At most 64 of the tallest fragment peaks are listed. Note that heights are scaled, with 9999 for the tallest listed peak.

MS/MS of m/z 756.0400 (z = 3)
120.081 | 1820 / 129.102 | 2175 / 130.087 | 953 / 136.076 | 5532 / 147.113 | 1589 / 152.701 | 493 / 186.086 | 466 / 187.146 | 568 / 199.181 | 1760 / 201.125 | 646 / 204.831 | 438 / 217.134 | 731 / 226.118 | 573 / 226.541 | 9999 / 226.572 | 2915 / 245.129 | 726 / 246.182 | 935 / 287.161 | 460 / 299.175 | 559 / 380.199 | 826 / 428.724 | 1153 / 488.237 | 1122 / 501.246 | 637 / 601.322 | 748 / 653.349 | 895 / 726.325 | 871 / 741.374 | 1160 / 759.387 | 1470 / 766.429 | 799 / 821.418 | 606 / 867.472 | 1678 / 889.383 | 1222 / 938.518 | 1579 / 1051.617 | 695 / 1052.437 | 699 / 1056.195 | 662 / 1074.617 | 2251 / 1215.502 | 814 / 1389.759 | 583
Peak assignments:
  653.35 y6
  766.43 y7
  867.47 y8
  938.52 y9
  1051.62 y10
  726.33 b7
  889.38 b8
  1052.44 b9
  1215.50 b10
  120.08 imm F
  136.08 imm Y
Potential peptides:
* HGSPFEAYYYLATIQAAHAR (confidence 0.90)
Matched intensity: 31%; Bonds covered: 8 of 19; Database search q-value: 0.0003; Protein match: HCP-like protein (FOMPIDRAFT_1143800, S8EC46); Residues: 521-540; Observed mass: 2265.098 Da; Residues the ladder does not order: H1-A7, Q15-R20

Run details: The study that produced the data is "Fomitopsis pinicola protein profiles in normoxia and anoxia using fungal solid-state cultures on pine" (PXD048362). The sample analysed here came from Fomitopsis pinicola. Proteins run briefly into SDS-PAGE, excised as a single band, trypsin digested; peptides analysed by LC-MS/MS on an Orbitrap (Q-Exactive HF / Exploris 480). Proteins were proteolysed with trypsin. Instrument used: Orbitrap Exploris 480.